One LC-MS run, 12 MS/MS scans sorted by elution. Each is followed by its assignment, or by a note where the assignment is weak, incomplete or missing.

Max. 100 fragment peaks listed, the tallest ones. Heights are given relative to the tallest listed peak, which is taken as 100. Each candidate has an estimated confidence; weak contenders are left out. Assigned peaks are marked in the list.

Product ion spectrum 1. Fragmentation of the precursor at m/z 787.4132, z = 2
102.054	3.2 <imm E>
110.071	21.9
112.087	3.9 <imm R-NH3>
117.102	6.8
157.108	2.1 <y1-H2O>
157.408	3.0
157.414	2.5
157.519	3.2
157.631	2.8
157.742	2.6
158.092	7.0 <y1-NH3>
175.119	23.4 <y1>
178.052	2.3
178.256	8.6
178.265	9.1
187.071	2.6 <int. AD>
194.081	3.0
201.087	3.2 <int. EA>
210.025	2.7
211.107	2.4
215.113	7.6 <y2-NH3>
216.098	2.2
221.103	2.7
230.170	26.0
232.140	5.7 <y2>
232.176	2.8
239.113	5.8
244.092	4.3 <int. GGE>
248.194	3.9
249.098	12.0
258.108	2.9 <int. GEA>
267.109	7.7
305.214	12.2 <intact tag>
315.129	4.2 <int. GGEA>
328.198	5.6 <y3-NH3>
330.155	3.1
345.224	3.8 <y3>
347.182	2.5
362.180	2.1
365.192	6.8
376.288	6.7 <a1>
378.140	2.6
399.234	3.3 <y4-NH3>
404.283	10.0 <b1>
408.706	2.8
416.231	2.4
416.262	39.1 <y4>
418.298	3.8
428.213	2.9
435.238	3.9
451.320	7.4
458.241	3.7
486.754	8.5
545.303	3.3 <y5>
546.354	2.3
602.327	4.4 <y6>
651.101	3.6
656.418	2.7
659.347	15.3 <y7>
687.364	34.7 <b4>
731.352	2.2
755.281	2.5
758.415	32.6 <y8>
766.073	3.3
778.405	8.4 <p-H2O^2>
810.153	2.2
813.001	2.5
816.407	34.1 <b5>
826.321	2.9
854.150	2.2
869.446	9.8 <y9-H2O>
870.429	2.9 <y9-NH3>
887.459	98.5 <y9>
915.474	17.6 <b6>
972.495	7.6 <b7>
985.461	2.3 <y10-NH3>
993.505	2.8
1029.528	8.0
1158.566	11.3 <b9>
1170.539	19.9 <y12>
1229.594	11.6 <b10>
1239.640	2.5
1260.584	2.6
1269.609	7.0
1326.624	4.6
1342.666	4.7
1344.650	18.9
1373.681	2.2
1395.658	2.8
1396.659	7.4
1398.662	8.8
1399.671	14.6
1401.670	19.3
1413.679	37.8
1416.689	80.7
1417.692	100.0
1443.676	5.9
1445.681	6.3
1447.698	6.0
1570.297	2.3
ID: (tmtpro)-VN(-nh3)ADEVGGEALGR (more likely than not)

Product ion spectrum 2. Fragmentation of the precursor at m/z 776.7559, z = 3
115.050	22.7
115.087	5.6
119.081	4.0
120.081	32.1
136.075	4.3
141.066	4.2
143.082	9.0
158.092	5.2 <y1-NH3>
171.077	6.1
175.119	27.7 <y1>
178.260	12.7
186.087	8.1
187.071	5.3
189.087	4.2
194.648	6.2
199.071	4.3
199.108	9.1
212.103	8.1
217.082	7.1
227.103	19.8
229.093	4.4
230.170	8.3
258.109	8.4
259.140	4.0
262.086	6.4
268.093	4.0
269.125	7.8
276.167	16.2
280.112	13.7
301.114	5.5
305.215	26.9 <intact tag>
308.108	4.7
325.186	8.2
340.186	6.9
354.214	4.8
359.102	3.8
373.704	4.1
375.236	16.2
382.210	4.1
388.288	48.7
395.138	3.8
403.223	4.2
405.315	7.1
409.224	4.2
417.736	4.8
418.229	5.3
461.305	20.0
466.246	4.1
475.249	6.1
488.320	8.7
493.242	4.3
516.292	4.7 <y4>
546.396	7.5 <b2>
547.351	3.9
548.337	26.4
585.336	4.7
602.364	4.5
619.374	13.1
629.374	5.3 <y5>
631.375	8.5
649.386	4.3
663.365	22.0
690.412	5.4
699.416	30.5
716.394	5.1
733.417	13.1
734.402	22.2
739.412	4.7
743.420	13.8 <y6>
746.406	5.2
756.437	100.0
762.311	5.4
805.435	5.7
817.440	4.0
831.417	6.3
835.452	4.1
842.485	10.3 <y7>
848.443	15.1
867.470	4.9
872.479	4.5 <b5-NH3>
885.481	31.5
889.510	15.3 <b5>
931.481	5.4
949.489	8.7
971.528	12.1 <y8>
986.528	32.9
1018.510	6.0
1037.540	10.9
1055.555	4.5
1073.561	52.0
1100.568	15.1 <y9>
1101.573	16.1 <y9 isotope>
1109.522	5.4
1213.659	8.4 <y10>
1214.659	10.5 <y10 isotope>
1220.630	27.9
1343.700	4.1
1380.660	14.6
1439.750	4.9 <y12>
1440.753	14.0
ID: IK(tmtpro)NNDPELEEVNLNNIR (highly likely)
Formula: C93[13C]7H167N27[15N]2O34
Mass error: +2.3 ppm
Stretches of unproven order: I1-K2, N3-D5, P6-E7, N14-I16

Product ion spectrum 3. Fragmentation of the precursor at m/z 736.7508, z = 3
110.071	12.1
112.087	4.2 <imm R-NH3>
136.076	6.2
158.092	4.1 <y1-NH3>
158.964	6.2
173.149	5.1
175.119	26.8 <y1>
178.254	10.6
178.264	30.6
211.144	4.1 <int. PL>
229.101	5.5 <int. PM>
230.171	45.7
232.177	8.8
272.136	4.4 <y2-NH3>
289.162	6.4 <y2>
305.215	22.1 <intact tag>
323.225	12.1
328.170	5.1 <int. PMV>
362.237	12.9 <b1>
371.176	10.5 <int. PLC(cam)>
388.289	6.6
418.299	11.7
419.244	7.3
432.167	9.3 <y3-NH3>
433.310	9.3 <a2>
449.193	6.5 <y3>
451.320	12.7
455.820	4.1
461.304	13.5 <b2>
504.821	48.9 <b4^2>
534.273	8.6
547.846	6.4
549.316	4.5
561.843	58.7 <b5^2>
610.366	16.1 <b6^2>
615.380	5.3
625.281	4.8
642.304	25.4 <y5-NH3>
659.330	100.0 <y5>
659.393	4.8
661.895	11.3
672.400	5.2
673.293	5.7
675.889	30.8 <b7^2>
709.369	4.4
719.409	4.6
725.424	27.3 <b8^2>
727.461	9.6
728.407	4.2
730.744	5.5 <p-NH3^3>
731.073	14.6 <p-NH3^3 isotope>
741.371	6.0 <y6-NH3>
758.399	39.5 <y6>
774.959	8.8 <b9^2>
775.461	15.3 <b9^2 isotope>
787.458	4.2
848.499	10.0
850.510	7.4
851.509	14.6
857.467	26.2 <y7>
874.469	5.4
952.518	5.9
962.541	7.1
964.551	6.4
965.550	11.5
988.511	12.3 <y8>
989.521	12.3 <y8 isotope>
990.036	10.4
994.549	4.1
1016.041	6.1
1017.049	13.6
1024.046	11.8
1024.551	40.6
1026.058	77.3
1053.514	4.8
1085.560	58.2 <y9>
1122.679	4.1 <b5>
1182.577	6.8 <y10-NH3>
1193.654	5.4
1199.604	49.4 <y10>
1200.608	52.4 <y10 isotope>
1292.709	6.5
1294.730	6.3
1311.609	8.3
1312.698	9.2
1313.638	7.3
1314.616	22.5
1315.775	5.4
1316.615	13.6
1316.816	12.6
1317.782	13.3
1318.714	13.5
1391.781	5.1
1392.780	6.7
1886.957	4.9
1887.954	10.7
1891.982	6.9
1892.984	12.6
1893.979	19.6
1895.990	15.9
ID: (tmtpro)-GVK(tmtpro)DNPMVVPLC(cam)NR picked at isotope +1 (almost certain)
Formula: C83[13C]14H165N23[15N]4O26S2
Stretches of unproven order: K3-D4, P10-L11

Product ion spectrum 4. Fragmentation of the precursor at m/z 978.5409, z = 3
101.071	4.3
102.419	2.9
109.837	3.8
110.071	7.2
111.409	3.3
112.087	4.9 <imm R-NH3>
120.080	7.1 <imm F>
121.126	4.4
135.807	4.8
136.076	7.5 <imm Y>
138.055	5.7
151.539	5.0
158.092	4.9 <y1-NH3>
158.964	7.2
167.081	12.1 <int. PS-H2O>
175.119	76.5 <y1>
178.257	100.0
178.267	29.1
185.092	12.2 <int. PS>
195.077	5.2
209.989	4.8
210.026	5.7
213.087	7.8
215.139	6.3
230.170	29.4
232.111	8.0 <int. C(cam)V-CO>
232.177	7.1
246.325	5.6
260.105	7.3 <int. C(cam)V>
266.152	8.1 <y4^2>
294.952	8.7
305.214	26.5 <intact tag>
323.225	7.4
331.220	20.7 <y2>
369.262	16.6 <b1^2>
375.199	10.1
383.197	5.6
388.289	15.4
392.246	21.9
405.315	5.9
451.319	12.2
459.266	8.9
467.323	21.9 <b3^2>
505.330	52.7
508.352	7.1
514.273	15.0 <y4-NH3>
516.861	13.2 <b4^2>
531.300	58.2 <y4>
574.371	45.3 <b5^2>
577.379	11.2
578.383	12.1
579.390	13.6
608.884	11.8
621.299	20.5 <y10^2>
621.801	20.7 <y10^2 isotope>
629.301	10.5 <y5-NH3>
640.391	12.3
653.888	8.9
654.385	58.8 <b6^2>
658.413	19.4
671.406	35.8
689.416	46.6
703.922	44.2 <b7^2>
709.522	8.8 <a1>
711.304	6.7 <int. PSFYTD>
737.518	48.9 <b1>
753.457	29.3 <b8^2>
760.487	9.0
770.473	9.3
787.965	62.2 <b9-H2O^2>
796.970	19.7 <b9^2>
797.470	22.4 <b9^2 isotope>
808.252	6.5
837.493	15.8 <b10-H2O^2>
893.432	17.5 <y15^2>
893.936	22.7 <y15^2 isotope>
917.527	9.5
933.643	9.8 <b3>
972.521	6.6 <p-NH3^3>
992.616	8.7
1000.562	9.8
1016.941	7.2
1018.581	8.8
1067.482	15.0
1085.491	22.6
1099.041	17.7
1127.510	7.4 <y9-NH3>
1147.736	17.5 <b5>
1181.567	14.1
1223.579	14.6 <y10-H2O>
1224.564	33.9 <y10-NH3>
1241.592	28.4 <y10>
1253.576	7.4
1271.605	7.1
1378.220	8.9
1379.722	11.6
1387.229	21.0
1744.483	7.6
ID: (tmtpro)-K(tmtpro)PVVDC(cam)VVSVPSFYTDAERR picked at isotope +1 (almost certain)
Formula: C118[13C]14H212N30[15N]4O38S
Stretches of unproven order: P2-V3, P11-D16, A17-E18

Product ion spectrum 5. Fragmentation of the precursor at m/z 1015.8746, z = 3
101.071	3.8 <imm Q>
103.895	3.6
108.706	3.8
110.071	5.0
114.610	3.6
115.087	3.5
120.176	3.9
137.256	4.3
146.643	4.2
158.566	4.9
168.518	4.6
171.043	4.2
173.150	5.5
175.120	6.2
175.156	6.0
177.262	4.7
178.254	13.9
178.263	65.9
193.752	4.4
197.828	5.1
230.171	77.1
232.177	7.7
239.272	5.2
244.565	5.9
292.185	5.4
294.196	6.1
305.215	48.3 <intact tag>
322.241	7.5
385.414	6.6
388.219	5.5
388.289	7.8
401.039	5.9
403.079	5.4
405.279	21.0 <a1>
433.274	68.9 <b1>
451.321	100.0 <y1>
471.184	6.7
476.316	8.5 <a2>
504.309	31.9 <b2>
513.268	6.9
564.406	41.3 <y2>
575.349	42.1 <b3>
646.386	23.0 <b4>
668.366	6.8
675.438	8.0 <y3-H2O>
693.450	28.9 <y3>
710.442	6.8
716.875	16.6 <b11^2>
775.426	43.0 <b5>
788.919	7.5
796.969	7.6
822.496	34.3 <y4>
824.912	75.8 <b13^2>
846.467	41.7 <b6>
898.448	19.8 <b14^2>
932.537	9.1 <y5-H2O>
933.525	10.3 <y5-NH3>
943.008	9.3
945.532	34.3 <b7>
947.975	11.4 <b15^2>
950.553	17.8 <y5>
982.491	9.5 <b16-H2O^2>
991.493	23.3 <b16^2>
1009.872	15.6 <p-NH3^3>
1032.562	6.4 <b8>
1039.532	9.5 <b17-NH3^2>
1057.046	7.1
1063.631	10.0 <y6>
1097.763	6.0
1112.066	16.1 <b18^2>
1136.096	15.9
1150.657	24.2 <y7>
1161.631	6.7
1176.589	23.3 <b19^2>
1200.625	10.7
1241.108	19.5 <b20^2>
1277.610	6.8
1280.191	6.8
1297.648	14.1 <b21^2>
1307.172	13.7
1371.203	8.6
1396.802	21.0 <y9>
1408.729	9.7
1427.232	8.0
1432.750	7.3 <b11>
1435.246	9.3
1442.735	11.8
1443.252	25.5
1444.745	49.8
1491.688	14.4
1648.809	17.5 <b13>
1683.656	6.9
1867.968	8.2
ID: (tmtpro)-QAAAEAVSERDTDFVSLQEELK(tmtpro) picked at isotope +1 (almost certain)
Formula: C119[13C]14H216N30[15N]4O46
Stretches of unproven order: E9-D11, T12-D13

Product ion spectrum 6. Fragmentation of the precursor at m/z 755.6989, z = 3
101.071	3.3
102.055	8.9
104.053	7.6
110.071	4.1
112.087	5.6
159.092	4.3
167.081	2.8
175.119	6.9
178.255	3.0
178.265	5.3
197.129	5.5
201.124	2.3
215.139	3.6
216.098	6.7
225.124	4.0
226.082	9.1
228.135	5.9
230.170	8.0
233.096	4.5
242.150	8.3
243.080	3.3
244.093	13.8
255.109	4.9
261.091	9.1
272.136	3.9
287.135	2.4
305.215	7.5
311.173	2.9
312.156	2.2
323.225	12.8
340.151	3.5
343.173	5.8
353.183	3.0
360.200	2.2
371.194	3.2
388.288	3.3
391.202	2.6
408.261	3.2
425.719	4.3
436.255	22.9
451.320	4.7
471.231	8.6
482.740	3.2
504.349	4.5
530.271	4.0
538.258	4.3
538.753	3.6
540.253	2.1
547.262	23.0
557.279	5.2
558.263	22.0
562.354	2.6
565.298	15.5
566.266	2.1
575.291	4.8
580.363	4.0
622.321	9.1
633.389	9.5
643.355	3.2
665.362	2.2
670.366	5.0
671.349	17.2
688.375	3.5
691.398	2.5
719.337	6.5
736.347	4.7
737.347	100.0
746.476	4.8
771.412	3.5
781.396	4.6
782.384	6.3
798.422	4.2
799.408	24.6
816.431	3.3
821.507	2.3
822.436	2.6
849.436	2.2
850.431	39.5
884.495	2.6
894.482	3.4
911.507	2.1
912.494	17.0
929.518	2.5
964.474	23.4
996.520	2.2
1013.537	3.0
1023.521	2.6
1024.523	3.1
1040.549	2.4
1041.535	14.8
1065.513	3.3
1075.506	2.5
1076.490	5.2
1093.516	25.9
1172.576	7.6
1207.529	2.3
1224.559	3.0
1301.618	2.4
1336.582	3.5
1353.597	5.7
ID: no confident match

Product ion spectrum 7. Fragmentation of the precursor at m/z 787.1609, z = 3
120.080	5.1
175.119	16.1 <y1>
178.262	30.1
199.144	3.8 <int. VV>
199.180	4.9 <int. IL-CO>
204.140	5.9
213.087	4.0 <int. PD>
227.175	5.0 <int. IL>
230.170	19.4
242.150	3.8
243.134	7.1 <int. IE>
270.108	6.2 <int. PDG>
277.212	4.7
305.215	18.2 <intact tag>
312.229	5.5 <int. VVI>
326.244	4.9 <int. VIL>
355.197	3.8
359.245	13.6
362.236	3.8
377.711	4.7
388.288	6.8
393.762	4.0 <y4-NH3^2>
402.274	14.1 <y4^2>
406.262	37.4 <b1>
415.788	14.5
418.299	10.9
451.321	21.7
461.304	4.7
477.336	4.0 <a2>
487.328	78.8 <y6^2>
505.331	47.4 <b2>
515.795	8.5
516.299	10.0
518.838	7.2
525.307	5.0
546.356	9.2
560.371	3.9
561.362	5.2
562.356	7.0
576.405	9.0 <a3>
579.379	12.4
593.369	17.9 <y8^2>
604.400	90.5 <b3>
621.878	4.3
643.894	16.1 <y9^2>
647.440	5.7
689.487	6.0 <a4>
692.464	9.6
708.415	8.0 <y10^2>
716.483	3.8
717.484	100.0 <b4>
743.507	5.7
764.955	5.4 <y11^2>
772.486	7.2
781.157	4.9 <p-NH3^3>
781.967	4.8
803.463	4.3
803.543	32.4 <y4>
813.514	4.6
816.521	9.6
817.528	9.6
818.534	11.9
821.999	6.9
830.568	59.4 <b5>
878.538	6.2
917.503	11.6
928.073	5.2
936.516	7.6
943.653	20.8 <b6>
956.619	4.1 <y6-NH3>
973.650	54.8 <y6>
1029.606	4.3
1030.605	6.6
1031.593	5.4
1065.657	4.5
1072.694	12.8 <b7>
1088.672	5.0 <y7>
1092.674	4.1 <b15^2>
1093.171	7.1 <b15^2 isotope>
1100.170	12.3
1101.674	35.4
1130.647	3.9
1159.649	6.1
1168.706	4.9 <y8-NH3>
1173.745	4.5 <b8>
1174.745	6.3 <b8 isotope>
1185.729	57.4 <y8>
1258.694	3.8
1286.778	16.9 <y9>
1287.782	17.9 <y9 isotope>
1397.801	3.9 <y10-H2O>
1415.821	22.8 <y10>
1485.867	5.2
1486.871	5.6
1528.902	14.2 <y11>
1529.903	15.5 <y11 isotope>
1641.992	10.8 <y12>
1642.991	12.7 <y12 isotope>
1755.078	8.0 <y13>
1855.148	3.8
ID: (tmtpro)-TVVILIETPDGIPVK(tmtpro)R picked at isotope +1 (almost certain)
Formula: C96[13C]14H190N22[15N]4O29
Stretches of unproven order: G11-I12, P13-K15

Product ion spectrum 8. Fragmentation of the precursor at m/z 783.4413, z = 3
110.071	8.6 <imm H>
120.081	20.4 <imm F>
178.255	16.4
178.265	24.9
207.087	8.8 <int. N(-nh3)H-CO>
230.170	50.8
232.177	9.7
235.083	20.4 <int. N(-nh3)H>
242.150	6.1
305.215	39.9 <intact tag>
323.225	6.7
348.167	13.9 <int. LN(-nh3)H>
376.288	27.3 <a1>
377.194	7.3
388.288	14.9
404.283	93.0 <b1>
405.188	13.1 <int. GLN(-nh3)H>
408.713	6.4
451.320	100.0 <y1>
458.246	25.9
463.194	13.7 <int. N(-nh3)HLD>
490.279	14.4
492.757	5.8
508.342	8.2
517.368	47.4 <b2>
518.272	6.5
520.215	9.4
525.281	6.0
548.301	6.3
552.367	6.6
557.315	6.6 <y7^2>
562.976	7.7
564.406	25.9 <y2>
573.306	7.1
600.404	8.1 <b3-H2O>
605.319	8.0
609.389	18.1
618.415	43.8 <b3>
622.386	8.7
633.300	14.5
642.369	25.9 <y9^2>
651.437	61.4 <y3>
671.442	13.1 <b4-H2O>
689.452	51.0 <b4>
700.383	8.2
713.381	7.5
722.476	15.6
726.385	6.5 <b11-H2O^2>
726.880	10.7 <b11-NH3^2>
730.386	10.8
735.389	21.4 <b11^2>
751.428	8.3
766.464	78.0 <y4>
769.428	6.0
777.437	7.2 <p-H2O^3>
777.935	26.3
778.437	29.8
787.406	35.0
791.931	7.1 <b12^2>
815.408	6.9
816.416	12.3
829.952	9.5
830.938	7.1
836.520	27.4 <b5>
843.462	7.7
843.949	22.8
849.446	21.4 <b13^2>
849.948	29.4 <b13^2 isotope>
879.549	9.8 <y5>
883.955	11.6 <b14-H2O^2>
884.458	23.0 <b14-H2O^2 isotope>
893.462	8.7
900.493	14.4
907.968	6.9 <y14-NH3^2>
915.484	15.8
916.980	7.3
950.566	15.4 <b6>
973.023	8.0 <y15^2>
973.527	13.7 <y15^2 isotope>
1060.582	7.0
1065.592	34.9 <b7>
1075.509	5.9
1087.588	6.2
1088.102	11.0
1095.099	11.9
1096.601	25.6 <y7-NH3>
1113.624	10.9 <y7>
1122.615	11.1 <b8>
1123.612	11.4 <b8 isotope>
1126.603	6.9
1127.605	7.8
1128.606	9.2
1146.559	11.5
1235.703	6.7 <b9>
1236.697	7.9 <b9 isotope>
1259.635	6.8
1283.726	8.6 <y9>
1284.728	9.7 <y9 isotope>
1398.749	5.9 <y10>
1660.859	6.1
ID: (tmtpro)-VITAFNDGLN(-nh3)HLDSLK(tmtpro) (more likely than not)

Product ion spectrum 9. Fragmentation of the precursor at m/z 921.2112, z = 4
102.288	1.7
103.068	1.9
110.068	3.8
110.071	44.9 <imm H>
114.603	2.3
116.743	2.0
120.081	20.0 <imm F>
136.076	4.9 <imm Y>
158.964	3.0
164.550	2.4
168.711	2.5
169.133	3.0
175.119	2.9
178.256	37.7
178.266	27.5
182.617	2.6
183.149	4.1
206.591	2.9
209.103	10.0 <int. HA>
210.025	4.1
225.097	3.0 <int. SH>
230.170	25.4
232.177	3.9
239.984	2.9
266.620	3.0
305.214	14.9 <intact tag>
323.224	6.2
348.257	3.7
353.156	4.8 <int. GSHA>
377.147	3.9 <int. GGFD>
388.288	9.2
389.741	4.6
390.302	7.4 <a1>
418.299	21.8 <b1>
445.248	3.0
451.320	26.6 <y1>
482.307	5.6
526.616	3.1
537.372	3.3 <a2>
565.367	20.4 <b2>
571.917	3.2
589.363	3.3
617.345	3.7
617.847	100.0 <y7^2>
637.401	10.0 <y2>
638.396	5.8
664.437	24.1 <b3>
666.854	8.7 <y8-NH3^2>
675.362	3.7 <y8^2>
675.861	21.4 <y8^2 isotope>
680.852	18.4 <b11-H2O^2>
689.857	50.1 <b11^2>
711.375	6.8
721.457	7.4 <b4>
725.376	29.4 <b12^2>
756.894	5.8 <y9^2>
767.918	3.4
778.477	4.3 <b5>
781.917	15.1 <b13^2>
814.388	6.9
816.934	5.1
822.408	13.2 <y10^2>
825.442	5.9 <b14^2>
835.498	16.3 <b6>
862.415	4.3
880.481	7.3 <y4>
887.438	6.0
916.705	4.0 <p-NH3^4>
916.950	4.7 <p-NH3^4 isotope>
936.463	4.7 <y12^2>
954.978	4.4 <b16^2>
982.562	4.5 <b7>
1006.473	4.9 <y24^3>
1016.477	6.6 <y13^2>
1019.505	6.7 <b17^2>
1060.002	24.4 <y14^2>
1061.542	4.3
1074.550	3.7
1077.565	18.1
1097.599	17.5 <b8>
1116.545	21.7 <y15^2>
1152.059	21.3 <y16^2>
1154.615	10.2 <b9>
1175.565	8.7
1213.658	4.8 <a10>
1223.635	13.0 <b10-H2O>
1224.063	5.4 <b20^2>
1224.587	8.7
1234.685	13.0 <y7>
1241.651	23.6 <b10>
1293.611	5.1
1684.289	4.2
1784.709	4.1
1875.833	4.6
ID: (tmtpro)-LFVGGGFDGSHAISC(cam)VEMYDPTRNEWK(tmtpro) picked at isotope +1 (almost certain)
Formula: C152[13C]14H248N38[15N]4O48S2
Stretches of unproven order: P21-R23, N24-E25

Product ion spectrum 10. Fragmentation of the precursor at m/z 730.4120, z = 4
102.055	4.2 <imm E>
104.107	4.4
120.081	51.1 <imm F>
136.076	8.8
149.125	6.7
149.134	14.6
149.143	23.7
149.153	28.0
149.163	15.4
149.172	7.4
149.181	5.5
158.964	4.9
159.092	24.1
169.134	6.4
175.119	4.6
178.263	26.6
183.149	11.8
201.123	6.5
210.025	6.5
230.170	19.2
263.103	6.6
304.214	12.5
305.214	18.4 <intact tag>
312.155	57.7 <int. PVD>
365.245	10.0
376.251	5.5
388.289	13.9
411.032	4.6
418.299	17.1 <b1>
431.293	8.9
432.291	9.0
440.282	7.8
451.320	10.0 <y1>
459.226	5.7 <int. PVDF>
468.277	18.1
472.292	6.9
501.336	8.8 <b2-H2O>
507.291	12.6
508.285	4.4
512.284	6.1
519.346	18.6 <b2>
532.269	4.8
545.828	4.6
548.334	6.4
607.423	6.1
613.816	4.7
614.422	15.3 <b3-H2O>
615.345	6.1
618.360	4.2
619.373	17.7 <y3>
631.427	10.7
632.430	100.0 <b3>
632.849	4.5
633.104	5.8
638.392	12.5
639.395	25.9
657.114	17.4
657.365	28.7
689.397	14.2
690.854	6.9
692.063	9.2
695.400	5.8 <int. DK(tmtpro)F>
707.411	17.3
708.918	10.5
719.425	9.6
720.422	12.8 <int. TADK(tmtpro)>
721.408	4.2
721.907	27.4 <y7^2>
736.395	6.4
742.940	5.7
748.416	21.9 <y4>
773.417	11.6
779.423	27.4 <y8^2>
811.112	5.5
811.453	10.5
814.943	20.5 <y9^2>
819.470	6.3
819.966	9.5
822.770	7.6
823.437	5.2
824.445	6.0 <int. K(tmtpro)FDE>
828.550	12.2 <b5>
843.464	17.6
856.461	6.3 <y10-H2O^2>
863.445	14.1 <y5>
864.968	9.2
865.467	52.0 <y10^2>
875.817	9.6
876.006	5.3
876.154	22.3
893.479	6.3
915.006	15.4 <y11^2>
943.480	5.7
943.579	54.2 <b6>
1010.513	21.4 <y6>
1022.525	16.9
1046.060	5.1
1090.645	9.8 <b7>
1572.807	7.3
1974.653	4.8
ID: (tmtpro)-ITLPVDFVTADK(tmtpro)FDEN(-nh3)AK(tmtpro) (more likely than not)

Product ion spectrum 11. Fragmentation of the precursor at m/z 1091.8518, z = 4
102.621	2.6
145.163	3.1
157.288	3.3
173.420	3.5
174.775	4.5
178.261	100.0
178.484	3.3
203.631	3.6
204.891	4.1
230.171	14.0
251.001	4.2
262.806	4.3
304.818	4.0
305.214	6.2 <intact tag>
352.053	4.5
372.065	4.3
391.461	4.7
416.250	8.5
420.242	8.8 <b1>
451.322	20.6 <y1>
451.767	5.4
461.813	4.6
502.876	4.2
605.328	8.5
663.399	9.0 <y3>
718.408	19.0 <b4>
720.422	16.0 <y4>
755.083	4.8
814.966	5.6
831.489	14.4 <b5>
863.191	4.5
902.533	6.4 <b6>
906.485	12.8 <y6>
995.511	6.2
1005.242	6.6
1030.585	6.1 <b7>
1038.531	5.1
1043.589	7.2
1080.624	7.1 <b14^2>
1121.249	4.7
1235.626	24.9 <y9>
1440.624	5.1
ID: (tmtpro)-DNALLAQLIQDK(tmtpro)LDAYK(tmtpro)ADDPTMGEGPDK(tmtpro) picked at isotope +2 (highly likely)
Formula: C167[13C]28H317N39[15N]8O61S
Stretches of unproven order: N2-L4, L8-D14, A15-D20, P21-M23, G24-E25, P27-D28

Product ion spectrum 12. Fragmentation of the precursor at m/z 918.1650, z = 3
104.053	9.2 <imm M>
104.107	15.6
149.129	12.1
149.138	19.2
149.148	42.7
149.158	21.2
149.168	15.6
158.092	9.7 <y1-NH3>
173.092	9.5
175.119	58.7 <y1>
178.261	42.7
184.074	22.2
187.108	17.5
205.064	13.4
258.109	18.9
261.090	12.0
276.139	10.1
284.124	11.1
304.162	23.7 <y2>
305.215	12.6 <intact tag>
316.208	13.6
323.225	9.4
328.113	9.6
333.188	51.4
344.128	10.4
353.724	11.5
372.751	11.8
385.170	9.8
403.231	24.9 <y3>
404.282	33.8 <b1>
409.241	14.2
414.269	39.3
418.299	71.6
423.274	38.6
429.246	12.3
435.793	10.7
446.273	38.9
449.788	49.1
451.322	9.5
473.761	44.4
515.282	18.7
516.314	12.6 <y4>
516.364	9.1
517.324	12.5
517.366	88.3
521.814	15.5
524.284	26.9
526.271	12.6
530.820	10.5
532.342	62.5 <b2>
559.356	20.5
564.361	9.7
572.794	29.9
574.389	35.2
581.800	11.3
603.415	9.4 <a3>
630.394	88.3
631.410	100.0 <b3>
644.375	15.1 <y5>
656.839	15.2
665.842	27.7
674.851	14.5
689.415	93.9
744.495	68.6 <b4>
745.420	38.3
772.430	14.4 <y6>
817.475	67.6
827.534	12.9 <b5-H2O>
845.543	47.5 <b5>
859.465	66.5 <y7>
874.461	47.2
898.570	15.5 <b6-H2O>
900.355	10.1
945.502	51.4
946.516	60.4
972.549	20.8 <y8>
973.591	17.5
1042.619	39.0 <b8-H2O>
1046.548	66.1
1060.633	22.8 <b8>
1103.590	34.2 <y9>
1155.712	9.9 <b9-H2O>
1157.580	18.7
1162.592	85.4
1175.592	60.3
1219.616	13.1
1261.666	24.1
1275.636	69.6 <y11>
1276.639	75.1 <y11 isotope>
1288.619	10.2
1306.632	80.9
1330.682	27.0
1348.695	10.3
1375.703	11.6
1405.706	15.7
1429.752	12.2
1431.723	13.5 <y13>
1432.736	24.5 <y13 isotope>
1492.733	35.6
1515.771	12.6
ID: (tmtpro)-VQVLTAGSLM(ox)GVGDMISQQLVER picked at isotope +1 (almost certain)
Formula: C111[13C]7H204N30[15N]2O38S2
Stretches of unproven order: A6-S8, L9-M10, G11-V12, G13-D14

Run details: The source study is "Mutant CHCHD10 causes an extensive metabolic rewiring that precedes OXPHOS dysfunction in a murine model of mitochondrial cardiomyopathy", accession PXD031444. The analysed material came from Mus musculus. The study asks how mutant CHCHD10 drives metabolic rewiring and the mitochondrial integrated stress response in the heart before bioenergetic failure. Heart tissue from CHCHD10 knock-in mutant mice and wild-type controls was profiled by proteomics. Experimental condition: material: heart. Protease for the digest: trypsin. The peptide ions were fragmented by HCD; the mass spectrometer was Orbitrap Fusion Lumos.